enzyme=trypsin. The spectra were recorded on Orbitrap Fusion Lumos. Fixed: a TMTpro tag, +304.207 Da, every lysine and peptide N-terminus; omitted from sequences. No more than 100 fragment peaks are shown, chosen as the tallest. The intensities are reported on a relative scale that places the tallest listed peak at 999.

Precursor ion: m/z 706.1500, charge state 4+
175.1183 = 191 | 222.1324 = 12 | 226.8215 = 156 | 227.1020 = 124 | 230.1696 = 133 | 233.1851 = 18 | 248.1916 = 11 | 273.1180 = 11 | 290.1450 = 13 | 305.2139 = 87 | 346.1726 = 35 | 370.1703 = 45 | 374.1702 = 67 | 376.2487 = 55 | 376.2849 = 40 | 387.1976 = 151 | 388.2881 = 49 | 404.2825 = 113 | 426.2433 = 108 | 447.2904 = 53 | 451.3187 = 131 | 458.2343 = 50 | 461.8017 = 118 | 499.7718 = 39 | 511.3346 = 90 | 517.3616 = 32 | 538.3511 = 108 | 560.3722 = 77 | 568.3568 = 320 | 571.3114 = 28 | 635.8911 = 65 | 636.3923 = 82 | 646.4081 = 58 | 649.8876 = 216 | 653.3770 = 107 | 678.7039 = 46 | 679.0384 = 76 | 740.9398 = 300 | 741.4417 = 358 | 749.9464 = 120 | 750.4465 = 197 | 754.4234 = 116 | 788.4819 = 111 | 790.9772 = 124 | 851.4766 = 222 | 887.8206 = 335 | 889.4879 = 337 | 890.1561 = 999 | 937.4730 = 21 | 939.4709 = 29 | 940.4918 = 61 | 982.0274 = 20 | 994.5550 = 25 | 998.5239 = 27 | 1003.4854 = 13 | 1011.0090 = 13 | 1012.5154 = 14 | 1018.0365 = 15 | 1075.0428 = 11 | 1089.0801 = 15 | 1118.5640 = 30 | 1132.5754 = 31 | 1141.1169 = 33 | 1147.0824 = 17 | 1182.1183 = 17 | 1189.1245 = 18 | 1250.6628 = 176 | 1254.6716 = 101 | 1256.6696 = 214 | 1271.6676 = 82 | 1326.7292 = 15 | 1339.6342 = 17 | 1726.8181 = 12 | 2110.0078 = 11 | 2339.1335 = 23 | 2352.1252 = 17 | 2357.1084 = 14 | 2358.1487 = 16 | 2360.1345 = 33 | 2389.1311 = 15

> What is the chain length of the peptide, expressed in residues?
It has 18 residues.

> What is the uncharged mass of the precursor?
From (m/z − 1.00728) × 4 we get 2820.571 Da.

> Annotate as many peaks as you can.
451.3187 = y1, 538.3511 = y2, 653.3770 = y3, 754.4234 = y4, 851.4766 = y5, 426.2433 = y5²⁺, 499.7718 = y6²⁺, 461.8017 = b4²⁺, 511.3346 = b5²⁺, 568.3568 = b6²⁺, 649.8876 = b7²⁺, 749.9464 = b9²⁺, 740.9398 = b9-H2O²⁺, 346.1726 = internal FPT, 374.1702 = internal PEF, 305.2139 = intact tag, 741.4417 = b9-H2O²⁺ iso1, 750.4465 = b9²⁺ iso1

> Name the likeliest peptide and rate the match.
GKGAVNYLSVPEFPTDSK (confidence 0.99)

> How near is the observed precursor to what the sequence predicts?
By calculation the m/z is 706.1534, which means an error of -4.8 ppm.